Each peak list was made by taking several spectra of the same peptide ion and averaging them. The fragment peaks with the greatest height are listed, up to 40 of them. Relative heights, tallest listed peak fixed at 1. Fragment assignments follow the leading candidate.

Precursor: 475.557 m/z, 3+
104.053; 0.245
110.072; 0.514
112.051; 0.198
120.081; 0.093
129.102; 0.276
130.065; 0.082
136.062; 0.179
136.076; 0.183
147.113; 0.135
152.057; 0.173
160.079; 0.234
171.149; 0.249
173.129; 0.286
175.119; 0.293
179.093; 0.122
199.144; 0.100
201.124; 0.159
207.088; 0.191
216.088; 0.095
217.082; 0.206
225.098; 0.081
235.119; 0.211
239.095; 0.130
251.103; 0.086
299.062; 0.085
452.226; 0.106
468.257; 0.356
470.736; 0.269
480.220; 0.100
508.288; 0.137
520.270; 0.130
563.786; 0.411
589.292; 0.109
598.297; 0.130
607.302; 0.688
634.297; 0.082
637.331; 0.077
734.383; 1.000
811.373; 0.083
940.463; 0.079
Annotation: imm. H 110.072, imm. Y 136.076, a2 173.129, y1 175.119, b2 201.124, HP internal 235.119, y8-H3PO4++ 470.736, y4 508.288, y9-H3PO4++ 520.270, y10-H3PO4++ 563.786, y11-H3PO4++ 607.302, y5 637.331, y6 734.383, y8-H3PO4 940.463
Proposed sequence: LSSVS[Phospho]HPEYIGR
Estimated confidence: firm
PTMs: phosphorylation on S5 | Theoretical neutral mass: 1423.6497 Da | Protein: Uncharacterized protein YbiB (ybiB, P30177) | Protein's organism: Escherichia coli | Residues the ladder does not order: L1-S2, S3-H6, Y9-G11

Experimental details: Derived from Escherichia coli. Spectra were acquired by HCD fragmentation.